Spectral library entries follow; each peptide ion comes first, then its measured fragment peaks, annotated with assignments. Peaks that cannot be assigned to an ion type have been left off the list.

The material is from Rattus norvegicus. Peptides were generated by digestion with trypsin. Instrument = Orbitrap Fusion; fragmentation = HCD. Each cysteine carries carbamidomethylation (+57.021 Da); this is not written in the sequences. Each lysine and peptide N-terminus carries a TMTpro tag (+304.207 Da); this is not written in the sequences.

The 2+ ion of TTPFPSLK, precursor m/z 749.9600
mz 507.310 abund 100 b2, mz 451.320 abund 99 y1, mz 406.262 abund 96 b1, mz 992.610 abund 71 y6,
mz 305.214 abund 54 whole tag, mz 564.404 abund 33 y2, mz 489.299 abund 31 b2-18, mz 479.315 abund 22 a2,
mz 1093.657 abund 20 y7, mz 651.436 abund 19 y3, mz 895.557 abund 19 y5, mz 935.517 abund 13 b6,
mz 245.129 abund 12 int(PF), mz 378.267 abund 12 a1, mz 217.134 abund 11 int(PF-28), mz 1048.599 abund 11 b7,
mz 374.748 abund 9 y4(2+)
ID confidence: high

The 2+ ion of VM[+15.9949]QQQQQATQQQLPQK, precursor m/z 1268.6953
mz 676.431 abund 100 y3, mz 451.320 abund 29 y1, mz 376.288 abund 21 a1, mz 404.283 abund 19 b1,
mz 789.514 abund 13 y4, mz 305.214 abund 12 whole tag, mz 871.494 abund 8 b5-64, mz 743.436 abund 6 b4-64,
mz 257.124 abund 6 int(QQ), mz 579.378 abund 5 y2, mz 807.434 abund 5 b4, mz 551.318 abund 5 b2,
mz 1128.613 abund 4 b7-64 M+1, mz 935.494 abund 4 b5, mz 487.319 abund 4 b2-64, mz 1127.608 abund 3 b7-64,
mz 679.375 abund 3 b3, mz 1299.702 abund 3 b9-64, mz 1191.607 abund 3 b7, mz 1063.553 abund 3 b6,
mz 999.554 abund 3 b6-64, mz 1199.653 abund 3 b8-64 M+1, mz 1173.692 abund 3 y7, mz 1198.650 abund 3 b8-64,
mz 615.378 abund 2 b3-64, mz 1683.862 abund 2 b12-64, mz 486.229 abund 2 int(TQQQ)
ID confidence: high

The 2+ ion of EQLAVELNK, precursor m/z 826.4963
mz 746.437 abund 100 b4, mz 562.316 abund 77 b2, mz 434.257 abund 77 b1, mz 675.400 abund 71 b3,
mz 451.320 abund 66 y1, mz 974.548 abund 64 b6, mz 305.215 abund 59 whole tag, mz 845.505 abund 55 b5,
mz 565.363 abund 47 y2, mz 807.490 abund 46 y4, mz 678.447 abund 41 y3, mz 906.558 abund 30 y5,
mz 647.405 abund 27 a3, mz 977.595 abund 24 y6, mz 406.262 abund 21 a1, mz 1087.632 abund 18 b7,
mz 534.321 abund 17 a2, mz 1090.679 abund 13 y7
ID confidence: high